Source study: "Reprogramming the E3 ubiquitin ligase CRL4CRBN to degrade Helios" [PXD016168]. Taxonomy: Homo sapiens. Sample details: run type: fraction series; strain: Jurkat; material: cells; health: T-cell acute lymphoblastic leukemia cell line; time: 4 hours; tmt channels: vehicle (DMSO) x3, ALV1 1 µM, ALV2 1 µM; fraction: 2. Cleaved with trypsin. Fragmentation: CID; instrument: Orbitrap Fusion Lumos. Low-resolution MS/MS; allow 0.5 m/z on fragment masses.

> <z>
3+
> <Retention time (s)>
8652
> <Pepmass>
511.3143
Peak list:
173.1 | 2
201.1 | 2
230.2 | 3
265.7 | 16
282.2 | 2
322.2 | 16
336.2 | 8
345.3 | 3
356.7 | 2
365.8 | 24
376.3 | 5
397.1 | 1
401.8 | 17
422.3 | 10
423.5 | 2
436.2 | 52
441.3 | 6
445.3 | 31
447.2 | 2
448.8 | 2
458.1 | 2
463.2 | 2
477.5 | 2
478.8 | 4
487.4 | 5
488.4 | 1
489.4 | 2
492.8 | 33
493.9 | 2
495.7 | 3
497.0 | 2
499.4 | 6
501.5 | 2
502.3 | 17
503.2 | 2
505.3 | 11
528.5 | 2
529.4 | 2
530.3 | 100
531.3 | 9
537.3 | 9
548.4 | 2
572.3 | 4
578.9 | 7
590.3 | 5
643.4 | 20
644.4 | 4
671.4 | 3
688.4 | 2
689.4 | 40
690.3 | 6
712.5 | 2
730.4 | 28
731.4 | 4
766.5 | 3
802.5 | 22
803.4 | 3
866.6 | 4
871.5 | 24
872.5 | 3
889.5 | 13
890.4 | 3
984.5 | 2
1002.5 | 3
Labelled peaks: 376.3 [y1], 230.2 [y2²⁺], 530.3 [y3], 265.7 [y3²⁺], 643.4 [y4], 322.2 [y4²⁺], 730.4 [y5], 365.8 [y5²⁺], 422.3 [y6²⁺], 590.3 [b3], 689.4 [b4], 802.5 [b5], 401.8 [b5²⁺], 889.5 [b6], 445.3 [b6²⁺], 1002.5 [b7], 537.3 [b8²⁺], 578.9 [b9²⁺], 441.3 [y2-H2O], 572.3 [b3-H2O], 671.4 [b4-H2O], 871.5 [b6-H2O], 436.2 [b6-H2O²⁺], 984.5 [b7-H2O], 492.8 [b7-H2O²⁺], 505.3 [precursor-H2O³⁺], 531.3 [y3+i], 644.4 [y4+i], 690.3 [b4+i], 731.4 [y5+i], 803.4 [b5+i], 872.5 [b6-H2O+i], 890.4 [b6+i]
Best candidate: [TMT6plex]-C[Carbamidomethyl]LSVISLAT[Dehydrated]K[TMT6plex] - 90%
PTMs: a TMT 6/10/11-plex tag on the N-terminus, carbamidomethylation on C1, dehydration on T9 and a TMT 6/10/11-plex tag on K10
Molecular formula: C63[13C]8H124N14[15N]2O18S
Theoretical neutral mass: 1530.9209 Da
Explained intensity: 85%
Backbone bonds with an ion: 7 of 9
Protein match: Wings apart-like protein homolog (WAPL, Q7Z5K2)
Species: Homo sapiens
Residues whose order the peaks leave open: C1-S3